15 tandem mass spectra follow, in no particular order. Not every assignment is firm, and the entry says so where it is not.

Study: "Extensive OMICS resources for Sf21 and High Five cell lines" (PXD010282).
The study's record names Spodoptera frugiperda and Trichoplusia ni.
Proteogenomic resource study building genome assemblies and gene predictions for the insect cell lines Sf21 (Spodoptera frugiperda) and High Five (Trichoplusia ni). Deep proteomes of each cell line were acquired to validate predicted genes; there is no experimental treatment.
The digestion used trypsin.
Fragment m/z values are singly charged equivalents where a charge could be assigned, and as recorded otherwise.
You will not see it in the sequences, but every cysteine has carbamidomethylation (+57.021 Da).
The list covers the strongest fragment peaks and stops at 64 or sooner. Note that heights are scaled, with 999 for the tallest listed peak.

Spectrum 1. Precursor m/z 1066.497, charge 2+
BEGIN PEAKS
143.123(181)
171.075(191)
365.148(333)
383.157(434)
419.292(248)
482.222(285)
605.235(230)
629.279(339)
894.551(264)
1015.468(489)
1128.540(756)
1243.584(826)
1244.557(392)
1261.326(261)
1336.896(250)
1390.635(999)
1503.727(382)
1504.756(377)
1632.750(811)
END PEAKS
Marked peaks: 1015.468 y9 | 1128.540 y10 +L | 1243.584 y11 +D | 1390.635 y12 +F | 1503.727 y13 +L | 1632.750 y14 +E | 629.279 b6 | 383.157 b4-H2O | 482.222 b5-H2O
Proposed peptide: DPTSVELFDLAQSNSEHSR (probable, 90%)

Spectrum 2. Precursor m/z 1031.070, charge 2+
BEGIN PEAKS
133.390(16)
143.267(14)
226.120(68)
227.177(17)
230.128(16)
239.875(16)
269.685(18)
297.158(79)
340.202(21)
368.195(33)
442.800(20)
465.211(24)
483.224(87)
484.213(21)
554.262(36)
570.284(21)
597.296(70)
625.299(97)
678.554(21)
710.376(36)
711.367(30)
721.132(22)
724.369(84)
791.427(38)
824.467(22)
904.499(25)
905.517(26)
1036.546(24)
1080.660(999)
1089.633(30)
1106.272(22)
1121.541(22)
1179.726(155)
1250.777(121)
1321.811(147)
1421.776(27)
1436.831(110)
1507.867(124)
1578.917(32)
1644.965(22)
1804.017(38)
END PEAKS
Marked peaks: 1080.660 y10 | 1179.726 y11 +V | 1250.777 y12 +A | 1321.811 y13 +A | 1436.831 y14 +D | 1507.867 y15 +A | 1578.917 y16 +A | 1804.017 y19 +PGA | 554.262 b6 | 625.299 b7 +A | 230.128 a2 | 226.120 int PGA | 297.158 int PGAA | 368.195 int PGAAA | 483.224 int PGAAAD
Proposed peptide: AWPGAAADAAVPAPLVALMLR (probable, 90%)

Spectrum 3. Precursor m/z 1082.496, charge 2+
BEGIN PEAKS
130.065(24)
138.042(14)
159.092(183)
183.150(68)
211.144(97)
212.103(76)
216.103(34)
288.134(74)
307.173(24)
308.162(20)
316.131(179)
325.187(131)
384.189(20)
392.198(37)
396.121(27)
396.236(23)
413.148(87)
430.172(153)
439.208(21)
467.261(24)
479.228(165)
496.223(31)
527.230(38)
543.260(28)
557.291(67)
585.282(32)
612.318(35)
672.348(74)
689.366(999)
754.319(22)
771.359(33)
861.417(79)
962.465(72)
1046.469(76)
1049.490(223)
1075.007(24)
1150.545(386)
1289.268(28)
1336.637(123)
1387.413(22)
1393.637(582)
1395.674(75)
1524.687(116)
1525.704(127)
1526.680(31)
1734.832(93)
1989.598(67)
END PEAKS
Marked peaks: 392.198 y3 +NMK | 479.228 y4 +S | 689.366 y6 +PL | 861.417 y8 +GD | 962.465 y9 +T | 1049.490 y10 +S | 1150.545 y11 +T | 1336.637 y12 +W | 1393.637 y13 +G | 1524.687 y14 +M | 1734.832 y16 +PL | 316.131 b2 +WE | 430.172 b3 +N | 527.230 b4 +P | 771.359 b6 +LM | 672.348 y6-NH3 | 413.148 b3-NH3 | 754.319 b6-NH3 | 288.134 a2 | 183.150 int PL-CO | 211.144 int PL | 212.103 int NP | 325.187 int NPL | 543.260 int PLSNM | 159.092 W immonium
Proposed peptide: WENPLMGWTSTGDPLSNMK (secure, 99%)

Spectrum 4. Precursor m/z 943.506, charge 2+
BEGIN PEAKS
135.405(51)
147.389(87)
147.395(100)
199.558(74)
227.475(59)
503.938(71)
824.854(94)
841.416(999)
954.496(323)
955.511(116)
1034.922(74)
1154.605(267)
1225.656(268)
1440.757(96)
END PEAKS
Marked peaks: 841.416 y8 | 954.496 y9 +L | 1154.605 y11 +SL | 1225.656 y12 +A
Proposed peptide: TTMLTLASLLPNPEAASR (uncertain, 60%); else other (uncertain, 40%)

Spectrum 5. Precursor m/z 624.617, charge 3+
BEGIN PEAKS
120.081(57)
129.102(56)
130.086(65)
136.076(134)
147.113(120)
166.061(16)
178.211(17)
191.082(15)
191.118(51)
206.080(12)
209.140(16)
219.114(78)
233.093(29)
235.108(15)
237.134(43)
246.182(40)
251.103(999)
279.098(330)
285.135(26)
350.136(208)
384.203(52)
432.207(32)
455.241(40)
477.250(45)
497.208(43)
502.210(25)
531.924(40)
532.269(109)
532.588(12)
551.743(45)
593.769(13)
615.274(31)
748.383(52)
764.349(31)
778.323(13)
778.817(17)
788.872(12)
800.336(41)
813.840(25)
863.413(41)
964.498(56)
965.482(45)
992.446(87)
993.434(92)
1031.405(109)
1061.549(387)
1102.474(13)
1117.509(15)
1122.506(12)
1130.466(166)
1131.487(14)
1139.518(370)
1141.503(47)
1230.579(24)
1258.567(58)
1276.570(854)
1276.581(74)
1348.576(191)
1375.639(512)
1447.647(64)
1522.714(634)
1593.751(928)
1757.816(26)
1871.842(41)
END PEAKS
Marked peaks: 147.113 y1 +K | 246.182 y2 +V | 477.250 y4 +CA | 748.383 y6 +RD | 863.413 y7 +D | 432.207 y7++ | 992.446 y8 +E | 1139.518 y9 +F | 1276.570 y10 +H | 1375.639 y11 +V | 1522.714 y12 +F | 1593.751 y13 +A | 531.924 y13+++ | 279.098 b2 +DY | 350.136 b3 +A | 497.208 b4 +F | 778.323 b12++ | 813.840 b13++ +A | 129.102 y1-H2O | 130.086 y1-NH3 | 1258.567 y10-H2O | 788.872 y13-NH3++ | 251.103 a2 | 1871.842 precursor | 191.118 int AF-CO | 209.140 int VH-CO | 219.114 int AF | 235.108 int YA | 237.134 int VH | 285.135 int HF | 384.203 int FVH | 455.241 int AFVH | 120.081 F immonium | 136.076 Y immonium | 778.817 b12++ isotope
Proposed peptide: DYAFVHFEDRDCAVK (secure, 99%)

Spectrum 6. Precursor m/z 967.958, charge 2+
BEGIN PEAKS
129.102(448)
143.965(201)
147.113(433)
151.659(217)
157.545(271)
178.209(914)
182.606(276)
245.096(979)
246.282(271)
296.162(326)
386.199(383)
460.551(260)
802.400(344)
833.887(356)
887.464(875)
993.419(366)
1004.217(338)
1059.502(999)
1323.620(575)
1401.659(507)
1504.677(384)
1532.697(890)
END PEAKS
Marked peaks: 147.113 y1 +K | 296.162 b3 +[-17.0265]-QAI | 1059.502 b9 | 1401.659 b13 | 1532.697 b14 +M | 129.102 y1-H2O | 386.199 y3-NH3
Proposed peptide: [-17.0265]-QAIVDFMRDPSSAMQQK (probable, 90%)

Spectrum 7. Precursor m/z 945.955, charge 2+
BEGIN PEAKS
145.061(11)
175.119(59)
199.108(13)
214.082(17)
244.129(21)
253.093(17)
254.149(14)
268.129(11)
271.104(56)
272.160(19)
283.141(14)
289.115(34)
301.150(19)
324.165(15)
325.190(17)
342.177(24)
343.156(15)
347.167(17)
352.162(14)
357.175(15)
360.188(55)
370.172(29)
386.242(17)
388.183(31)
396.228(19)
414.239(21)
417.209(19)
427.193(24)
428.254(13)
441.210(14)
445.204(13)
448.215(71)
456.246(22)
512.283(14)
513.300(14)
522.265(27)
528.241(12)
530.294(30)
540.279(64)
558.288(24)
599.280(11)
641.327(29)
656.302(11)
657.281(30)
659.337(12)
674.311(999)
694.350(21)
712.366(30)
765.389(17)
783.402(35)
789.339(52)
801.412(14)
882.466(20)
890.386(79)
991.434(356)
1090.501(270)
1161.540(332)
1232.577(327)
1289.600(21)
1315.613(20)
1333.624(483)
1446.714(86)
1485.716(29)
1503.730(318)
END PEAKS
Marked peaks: 175.119 y1 +R | 347.167 y3 +GD | 448.215 y4 +T | 674.311 y6 +PE | 789.339 y7 +D | 890.386 y8 +T | 991.434 y9 +T | 1090.501 y10 +V | 1161.540 y11 +A | 1232.577 y12 +A | 1333.624 y13 +T | 1446.714 y14 +L | 1503.730 y15 +G | 145.061 b2 +GS | 289.115 b4 +SG | 388.183 b5 +V | 445.204 b6 +G | 558.288 b7 +L | 659.337 b8 +T | 801.412 b10 +AA | 656.302 y6-H2O | 657.281 y6-NH3 | 1315.613 y13-H2O | 1485.716 y15-H2O | 214.082 b3-H2O | 271.104 b4-H2O | 370.172 b5-H2O | 427.193 b6-H2O | 540.279 b7-H2O | 641.327 b8-H2O | 712.366 b9-H2O | 783.402 b10-H2O | 882.466 b11-H2O | 360.188 a5 | 417.209 a6 | 530.294 a7 | 244.129 int SGV | 254.149 int GLT-H2O | 272.160 int GLT | 301.150 int SGVG
Proposed peptide: GSSGVGLTAAVTTDPETGDR (secure, 99%)

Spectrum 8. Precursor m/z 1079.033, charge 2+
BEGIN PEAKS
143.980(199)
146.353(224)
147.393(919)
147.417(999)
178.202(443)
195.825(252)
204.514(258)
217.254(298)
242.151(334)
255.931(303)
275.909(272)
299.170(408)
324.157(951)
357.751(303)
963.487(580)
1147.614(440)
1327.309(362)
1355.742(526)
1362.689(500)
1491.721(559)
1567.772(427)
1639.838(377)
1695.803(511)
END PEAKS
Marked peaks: 963.487 y8 | 1147.614 y10 +AI | 1362.689 y12 +SQ | 1491.721 y13 +E | 1695.803 y15 +GF | 242.151 b2 +LQ | 299.170 b3 +G
Proposed peptide: LQGYGFESQAINEIIDMTK (probable, 90%)

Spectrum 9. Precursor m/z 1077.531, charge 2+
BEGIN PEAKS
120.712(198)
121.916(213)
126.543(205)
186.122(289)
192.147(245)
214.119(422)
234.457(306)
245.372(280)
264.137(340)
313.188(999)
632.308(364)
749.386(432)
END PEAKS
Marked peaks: 749.386 y7 | 214.119 b2 +NV | 313.188 b3 +V | 186.122 a2 | 632.308 int PTTAFN
Proposed peptide: NVVYTTVQNPAM[+15.9949]APTTAFNV (uncertain, 60%); else other (uncertain, 40%)

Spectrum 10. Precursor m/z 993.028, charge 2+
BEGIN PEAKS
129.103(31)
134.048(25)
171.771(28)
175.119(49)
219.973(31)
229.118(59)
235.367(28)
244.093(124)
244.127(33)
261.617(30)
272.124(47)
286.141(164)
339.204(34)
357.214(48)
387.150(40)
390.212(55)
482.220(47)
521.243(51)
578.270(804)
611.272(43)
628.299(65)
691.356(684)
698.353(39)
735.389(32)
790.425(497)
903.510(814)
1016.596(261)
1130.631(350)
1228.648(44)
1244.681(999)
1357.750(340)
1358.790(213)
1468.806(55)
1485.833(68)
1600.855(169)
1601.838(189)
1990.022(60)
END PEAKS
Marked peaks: 175.119 y1 +R | 390.212 y3 +TN | 521.243 y4 +M | 578.270 y5 +G | 691.356 y6 +I | 790.425 y7 +V | 903.510 y8 +L | 1016.596 y9 +I | 1130.631 y10 +N | 1244.681 y11 +N | 1357.750 y12 +L | 1485.833 y13 +Q | 1600.855 y14 +D | 229.118 b2 +ID | 286.141 b3 +G | 628.299 b6 +VDQ | 1468.806 y13-NH3 | 482.220 b5-H2O | 611.272 b6-NH3 | 244.093 int DQ | 272.124 int DGV | 387.150 int DGVD
Proposed peptide: IDGVDQLNNILVIGMTNR (secure, 99%)

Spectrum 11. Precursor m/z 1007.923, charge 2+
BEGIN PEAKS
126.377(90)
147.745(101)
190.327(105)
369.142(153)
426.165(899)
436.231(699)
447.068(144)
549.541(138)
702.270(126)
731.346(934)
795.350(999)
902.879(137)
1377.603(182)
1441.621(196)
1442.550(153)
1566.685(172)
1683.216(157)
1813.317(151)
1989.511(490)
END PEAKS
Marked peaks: 436.231 y4 | 795.350 y7 +PM[+15.9949]D | 1441.621 y12 | 731.346 y7-CH4SO | 369.142 b3-NH3 | 426.165 b4-NH3
Proposed peptide: QEQGMFDQQQPM[+15.9949]DGGFR (uncertain, 60%); else other (uncertain, 40%)

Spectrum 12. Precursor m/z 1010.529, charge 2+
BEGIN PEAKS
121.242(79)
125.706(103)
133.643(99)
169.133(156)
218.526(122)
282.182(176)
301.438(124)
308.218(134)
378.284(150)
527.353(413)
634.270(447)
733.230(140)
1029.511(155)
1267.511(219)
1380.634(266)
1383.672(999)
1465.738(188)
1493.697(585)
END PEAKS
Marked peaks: 527.353 y5 | 634.270 b12++ | 1493.697 b14 +IL | 282.182 int LPA
Proposed peptide: AFGDRFSGGNEEILPALVK (uncertain, 60%); else other (uncertain, 40%)

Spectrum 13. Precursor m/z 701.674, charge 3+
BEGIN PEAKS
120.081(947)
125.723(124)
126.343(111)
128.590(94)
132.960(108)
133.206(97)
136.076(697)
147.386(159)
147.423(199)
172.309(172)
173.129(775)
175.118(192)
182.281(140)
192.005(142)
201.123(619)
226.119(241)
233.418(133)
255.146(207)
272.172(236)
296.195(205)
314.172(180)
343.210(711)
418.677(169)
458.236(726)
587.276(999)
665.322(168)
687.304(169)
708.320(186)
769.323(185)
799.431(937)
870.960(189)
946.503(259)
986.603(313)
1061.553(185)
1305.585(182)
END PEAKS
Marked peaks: 175.118 y1 +R | 272.172 y2 +P | 343.210 y3 +A | 458.236 y4 +D | 587.276 y5 +E | 799.431 y7 +VL | 946.503 y8 +F | 201.123 b2 +TV | 255.146 y2-NH3 | 173.129 a2 | 120.081 F immonium | 136.076 Y immonium
Proposed peptide: TVTTM[+15.9949]TQTYNFVLEDAPR (probable, 90%)

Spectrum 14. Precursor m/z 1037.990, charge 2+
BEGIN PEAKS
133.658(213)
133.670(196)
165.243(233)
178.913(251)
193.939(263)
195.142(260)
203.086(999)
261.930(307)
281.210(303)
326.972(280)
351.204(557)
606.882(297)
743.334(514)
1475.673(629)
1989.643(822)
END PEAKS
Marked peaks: 351.204 y3 +FGK | 743.334 y6 +NDY | 1475.673 y13 | 203.086 b2 +MA
Proposed peptide: MALQGVDTSTQSINDYFGK (uncertain, 60%); else other (uncertain, 40%)

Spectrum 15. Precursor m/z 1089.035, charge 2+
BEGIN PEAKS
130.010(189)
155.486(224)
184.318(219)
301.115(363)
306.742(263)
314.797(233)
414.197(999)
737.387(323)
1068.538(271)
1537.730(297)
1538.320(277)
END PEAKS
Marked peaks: 737.387 y7 | 1537.730 y14 | 414.197 b4 | 301.115 int AND
Proposed peptide: IANDIIEEVDEQATITSMGK (uncertain, 60%); else other (uncertain, 40%)